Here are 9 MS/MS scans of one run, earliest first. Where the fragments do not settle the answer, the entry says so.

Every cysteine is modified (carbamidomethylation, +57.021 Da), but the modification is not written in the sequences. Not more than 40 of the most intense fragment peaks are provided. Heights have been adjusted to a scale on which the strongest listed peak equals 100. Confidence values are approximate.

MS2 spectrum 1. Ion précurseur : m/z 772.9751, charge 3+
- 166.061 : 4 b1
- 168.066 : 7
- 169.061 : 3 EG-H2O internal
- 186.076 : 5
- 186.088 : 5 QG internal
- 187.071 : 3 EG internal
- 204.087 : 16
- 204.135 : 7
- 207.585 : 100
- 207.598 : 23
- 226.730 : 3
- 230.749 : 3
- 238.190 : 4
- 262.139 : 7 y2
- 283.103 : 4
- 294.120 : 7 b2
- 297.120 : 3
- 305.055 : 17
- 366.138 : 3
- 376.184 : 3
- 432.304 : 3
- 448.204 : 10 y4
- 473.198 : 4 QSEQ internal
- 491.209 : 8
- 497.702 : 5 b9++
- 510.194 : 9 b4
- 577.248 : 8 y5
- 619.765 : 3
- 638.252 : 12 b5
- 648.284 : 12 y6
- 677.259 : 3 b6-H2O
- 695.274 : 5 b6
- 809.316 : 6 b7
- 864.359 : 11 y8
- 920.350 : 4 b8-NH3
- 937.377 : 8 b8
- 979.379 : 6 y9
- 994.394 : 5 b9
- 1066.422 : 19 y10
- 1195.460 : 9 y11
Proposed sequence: [Formyl]-HQSEQGNQGQESDSEAEGEDK (85%); alternatively something else (15%)
Backbone bonds with an ion: 16 of 20
Order taken from the database: S3-E4, S14-E15, G18-E19, D20-K21

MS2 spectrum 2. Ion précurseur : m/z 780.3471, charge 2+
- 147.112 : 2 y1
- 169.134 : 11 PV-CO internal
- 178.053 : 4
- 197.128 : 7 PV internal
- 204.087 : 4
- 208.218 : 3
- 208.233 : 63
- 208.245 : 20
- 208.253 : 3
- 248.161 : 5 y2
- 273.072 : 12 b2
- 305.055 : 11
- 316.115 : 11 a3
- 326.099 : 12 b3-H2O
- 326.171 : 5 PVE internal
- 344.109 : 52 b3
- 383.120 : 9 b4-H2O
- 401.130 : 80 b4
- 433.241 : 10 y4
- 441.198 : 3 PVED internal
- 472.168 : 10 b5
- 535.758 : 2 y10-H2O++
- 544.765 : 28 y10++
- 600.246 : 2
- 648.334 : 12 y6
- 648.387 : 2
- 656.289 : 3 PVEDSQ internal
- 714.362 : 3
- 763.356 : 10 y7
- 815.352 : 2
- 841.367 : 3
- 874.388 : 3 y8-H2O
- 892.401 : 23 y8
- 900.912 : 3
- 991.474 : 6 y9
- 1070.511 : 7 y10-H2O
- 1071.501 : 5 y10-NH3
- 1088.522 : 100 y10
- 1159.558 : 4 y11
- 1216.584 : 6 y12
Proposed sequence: [Formyl]-EDAGAPVEDSQGQTK (90%)
Backbone bonds with an ion: 11 of 14
Order taken from the database: E1-D2, S10-Q11, G12-Q13

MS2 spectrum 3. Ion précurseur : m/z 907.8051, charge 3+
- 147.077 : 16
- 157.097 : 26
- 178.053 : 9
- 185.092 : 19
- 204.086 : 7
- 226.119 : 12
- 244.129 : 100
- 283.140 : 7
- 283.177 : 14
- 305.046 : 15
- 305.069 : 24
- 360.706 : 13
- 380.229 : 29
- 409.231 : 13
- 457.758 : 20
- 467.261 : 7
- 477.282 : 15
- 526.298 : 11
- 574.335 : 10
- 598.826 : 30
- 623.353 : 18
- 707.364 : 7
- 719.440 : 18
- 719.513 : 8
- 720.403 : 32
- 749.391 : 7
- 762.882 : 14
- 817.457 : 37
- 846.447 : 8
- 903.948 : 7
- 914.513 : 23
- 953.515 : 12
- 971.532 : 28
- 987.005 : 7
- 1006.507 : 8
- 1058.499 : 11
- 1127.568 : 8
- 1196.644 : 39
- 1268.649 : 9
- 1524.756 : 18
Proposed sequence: no reliable match

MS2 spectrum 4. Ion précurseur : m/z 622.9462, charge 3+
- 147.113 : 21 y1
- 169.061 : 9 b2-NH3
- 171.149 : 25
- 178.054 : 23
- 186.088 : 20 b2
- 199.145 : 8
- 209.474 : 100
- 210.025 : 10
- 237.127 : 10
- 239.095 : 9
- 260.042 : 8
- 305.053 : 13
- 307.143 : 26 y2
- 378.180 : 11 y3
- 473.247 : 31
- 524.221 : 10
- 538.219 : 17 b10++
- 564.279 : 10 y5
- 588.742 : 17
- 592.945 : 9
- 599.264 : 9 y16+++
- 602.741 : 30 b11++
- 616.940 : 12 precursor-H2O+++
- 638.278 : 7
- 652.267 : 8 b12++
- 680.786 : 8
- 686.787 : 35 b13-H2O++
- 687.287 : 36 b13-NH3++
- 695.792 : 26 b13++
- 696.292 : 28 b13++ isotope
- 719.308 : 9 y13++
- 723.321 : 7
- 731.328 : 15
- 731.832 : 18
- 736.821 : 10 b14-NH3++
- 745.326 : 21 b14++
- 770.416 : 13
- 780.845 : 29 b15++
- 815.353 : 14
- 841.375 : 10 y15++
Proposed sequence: ANLMHNLGGEEVSVACK plus a potassium ion in place of a proton (+37.956 Da), site not determined (90%)

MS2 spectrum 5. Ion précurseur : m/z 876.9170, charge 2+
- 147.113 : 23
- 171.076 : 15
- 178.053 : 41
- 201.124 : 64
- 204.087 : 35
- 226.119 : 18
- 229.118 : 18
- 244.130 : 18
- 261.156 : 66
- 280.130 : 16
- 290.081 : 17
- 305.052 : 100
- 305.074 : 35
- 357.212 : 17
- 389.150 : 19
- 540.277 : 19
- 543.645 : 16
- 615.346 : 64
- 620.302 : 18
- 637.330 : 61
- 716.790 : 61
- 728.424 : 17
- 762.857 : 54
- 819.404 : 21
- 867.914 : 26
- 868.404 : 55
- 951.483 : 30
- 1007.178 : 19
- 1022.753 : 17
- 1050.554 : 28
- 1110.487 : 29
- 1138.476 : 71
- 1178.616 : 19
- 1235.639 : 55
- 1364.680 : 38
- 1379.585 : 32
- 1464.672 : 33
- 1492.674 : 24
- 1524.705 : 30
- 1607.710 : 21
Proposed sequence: unassigned

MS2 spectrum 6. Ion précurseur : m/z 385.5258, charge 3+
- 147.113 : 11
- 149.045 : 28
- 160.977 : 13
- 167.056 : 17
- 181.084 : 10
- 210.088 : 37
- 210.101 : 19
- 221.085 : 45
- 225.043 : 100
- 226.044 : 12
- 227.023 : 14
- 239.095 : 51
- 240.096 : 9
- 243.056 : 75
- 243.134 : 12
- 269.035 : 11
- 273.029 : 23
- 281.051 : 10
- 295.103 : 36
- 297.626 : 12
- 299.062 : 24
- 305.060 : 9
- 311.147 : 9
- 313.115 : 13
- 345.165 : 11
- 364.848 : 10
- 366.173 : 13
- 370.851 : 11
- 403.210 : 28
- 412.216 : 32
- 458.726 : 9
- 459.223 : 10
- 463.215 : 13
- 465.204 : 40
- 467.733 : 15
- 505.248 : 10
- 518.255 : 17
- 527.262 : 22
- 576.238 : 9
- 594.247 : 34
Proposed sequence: no reliable match

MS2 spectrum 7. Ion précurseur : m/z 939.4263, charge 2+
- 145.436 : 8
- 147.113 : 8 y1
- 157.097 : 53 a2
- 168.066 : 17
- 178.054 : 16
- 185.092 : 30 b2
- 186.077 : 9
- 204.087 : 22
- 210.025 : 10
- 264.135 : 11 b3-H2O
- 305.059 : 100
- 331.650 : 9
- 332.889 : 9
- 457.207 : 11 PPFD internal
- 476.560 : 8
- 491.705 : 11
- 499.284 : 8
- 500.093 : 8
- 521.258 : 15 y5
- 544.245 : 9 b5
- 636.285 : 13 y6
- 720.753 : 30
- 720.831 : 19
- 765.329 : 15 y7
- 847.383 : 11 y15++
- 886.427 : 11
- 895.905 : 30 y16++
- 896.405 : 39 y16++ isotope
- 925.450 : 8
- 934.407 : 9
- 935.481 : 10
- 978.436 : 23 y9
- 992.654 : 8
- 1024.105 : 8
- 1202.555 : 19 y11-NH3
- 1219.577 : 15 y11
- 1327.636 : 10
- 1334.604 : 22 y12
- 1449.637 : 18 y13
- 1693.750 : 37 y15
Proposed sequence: SPPFDN[Deamidated]QLNVEDADSTK (98%)
Backbone bonds with an ion: 10 of 16
Order taken from the database: P3-F4, Q7-L8, N9-V10, A13-T16

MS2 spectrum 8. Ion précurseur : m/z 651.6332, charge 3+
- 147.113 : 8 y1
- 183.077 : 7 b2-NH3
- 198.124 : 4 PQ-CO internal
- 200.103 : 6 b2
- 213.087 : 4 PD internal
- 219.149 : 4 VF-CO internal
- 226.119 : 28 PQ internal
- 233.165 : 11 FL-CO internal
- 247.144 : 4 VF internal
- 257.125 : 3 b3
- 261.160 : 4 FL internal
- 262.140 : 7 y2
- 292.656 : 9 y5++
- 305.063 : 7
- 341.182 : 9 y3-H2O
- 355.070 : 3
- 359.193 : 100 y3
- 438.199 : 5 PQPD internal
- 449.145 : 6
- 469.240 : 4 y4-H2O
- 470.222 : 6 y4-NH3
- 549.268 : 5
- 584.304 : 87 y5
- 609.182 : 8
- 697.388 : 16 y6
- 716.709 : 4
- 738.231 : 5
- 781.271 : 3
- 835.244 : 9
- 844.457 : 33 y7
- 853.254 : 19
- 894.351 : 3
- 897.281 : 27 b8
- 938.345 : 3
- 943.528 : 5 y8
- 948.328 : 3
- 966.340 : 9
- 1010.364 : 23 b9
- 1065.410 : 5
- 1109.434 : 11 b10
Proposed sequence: AQGLTEEDIVFLPQPDK with an iron(III) ion in place of three protons (+52.911 Da); the site is not settled (90%)

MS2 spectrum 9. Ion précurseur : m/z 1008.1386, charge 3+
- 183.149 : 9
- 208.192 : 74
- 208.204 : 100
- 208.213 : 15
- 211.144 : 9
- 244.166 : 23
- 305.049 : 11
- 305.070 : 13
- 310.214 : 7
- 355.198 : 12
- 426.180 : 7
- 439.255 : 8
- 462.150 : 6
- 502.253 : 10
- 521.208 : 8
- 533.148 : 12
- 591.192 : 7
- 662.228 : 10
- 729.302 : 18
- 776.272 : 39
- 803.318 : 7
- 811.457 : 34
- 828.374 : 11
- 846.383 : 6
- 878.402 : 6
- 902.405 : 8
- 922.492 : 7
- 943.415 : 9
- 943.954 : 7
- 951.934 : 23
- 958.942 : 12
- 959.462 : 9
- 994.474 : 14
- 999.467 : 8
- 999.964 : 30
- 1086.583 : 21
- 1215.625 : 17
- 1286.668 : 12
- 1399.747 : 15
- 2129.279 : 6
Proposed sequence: no reliable match

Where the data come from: Sample source (organism): Mus musculus. 5 µL CSF digested with LysC/trypsin in ammonium bicarbonate with deoxycholate, reduced and alkylated, STAGE-tip C18 desalting; EASY-nLC 1000, 120 min gradient, Q Exactive HF, DDA and DIA; label-free quantification. Sample conditions: material: cerebrospinal fluid. Cleaved with trypsin. Acquisition details: instrument Q Exactive HF, fragmentation HCD.